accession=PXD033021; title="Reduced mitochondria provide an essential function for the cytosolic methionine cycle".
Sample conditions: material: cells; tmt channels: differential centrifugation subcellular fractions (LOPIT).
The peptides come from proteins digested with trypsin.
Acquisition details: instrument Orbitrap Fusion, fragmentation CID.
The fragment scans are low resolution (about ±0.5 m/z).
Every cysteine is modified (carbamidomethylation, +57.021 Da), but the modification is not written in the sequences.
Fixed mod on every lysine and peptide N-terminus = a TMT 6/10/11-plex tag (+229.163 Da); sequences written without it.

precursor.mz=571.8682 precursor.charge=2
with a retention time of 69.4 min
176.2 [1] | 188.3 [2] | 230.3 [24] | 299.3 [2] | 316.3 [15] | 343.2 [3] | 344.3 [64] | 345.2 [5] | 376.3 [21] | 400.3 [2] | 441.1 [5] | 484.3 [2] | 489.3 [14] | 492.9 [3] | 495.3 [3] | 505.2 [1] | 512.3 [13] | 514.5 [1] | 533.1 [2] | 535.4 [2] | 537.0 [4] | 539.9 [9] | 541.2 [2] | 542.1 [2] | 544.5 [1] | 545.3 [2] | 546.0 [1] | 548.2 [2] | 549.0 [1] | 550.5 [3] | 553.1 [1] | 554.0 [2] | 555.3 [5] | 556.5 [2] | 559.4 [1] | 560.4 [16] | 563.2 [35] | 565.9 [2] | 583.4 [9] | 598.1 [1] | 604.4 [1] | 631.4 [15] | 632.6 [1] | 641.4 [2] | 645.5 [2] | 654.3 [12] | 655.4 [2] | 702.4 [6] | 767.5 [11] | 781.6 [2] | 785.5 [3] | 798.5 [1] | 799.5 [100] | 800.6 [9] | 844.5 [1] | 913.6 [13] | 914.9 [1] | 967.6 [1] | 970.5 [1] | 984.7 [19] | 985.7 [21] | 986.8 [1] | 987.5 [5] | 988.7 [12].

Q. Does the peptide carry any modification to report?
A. None.

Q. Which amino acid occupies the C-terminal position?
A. Lysine, i.e. K.

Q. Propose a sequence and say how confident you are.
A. NPAAALK 0.99

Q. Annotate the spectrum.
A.
m/z 376.3: y1
m/z 489.3: y2
m/z 560.4: y3
m/z 631.4: y4
m/z 702.4: y5
m/z 799.5: y6
m/z 344.3: b1
m/z 441.1: b2
m/z 512.3: b3
m/z 583.4: b4
m/z 654.3: b5
m/z 767.5: b6
m/z 495.3: b3-NH3
m/z 484.3: a3
m/z 555.3: a4
m/z 316.3: a1 or y4++
m/z 563.2: prec-H2O++
m/z 655.4: b5 13C
m/z 800.6: y6 13C

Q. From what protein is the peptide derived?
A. Uncharacterized protein (PAPYR_2286, A0ABQ8UV54), residues 266 to 272.